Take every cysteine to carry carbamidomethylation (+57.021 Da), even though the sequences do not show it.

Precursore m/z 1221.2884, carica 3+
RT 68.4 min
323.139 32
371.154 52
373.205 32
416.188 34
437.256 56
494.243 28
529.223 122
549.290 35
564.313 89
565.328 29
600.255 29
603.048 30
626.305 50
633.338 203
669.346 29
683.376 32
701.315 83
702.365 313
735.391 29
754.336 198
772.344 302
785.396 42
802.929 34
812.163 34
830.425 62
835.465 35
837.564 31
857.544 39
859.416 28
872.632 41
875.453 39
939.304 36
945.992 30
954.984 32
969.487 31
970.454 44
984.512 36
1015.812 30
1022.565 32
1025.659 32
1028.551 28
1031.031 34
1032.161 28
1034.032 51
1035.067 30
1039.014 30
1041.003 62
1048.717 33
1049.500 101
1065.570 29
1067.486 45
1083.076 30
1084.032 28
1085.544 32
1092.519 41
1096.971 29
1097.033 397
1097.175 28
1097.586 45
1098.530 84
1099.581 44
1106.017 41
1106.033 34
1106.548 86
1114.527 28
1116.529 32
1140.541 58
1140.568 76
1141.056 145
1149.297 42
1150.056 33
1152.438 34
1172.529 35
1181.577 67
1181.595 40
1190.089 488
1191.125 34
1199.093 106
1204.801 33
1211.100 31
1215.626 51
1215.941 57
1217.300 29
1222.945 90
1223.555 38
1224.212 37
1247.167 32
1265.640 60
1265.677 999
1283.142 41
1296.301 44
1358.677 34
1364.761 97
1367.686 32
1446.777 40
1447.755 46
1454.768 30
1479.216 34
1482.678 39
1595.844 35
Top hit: GDTPASATAPTEAAQIISAAGDTLSVPAPAVQPEESLK
Conf.: 90%
Close rivals: none in contention
Chemical formula: C157H257N41O59
Monoisotopic mass: 3660.8370 Da
Matched intensity: 41%
Bonds covered: 14 of 37
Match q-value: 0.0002
Taxon: Homo sapiens
Fragment annotation:
b4: 371.15
b6: 529.22
y10²⁺: 549.29
int. PAPAVQ: 564.31
b7: 600.26
y12²⁺: 633.34
b8: 701.32
y6: 702.37
b9-H2O: 754.34
b9: 772.34
y7: 830.43
y19-H2O²⁺: 945.99
y19²⁺: 954.98
b11: 970.45
y21²⁺: 1034.03
y10: 1097.59
precursor-NH3³⁺: 1215.63
b14-H2O: 1223.56
y12: 1265.68
y13: 1364.76
b16: 1482.68

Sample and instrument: Organism: Homo sapiens. Experimental condition: strain: FreeStyle 293-F; material: cells; treatment: biotinylated GCGR agonist; dose: 1 µM; time: 10 min. Protein cleavage by trypsin.